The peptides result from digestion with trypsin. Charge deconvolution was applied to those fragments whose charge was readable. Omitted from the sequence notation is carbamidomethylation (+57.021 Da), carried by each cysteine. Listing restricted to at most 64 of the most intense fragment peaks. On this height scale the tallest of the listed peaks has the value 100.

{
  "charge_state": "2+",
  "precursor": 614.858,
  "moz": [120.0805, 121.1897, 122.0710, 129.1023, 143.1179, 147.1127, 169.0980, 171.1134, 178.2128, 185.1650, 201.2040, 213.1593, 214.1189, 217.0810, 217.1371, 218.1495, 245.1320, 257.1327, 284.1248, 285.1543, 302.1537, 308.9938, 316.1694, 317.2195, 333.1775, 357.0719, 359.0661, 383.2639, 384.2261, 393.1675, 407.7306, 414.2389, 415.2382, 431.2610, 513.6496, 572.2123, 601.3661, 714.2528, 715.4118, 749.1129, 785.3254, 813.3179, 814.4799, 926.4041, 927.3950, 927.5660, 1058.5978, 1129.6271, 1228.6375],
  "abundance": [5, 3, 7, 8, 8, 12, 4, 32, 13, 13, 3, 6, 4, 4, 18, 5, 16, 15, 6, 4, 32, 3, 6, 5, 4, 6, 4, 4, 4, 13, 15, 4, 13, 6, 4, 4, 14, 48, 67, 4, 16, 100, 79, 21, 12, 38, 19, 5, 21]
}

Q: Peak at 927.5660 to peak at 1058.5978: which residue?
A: Spacing 131.0318 -> methionine (M), residue mass 131.0405.

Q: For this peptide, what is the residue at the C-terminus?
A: K = lysine.

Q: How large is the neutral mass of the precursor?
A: By the relation M = (m/z − 1.00728) × 2, M is 1227.701 Da.

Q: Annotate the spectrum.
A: 129.1023 (y1-18), 143.1179 (a2), 147.1127 (y1), 171.1134 (b2), 185.1650 (internal-LV-28), 213.1593 (internal-LV), 214.1189 (internal-VN), 217.1371 (internal-ML-28), 218.1495 (y2), 245.1320 (internal-ML), 285.1543 (internal-VNA), 302.1537 (b3), 316.1694 (internal-AML), 317.2195 (y3), 384.2261 (internal-VNAV), 414.2389 (y4-17), 415.2382 (b4), 431.2610 (y4), 601.3661 (y6), 715.4118 (y7), 814.4799 (y8), 927.5660 (y9), 1058.5978 (y10), 1129.6271 (y11)

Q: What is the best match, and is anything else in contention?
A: VAMLVNAVNVAK, confident, 99%

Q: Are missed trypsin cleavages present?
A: Zero missed sites.

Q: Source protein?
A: rRNA biogenesis protein RRP5 (LOC113504910, A0A7E5WR43, Trichoplusia ni), residues 775 to 786.

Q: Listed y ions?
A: y1, y2, y3, y4, y6, y7, y8, y9, y10 and y11.

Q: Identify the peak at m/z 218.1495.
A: m/z 218.1495 is labelled y2, which refers to the last 2 residues (AK), charge 1+.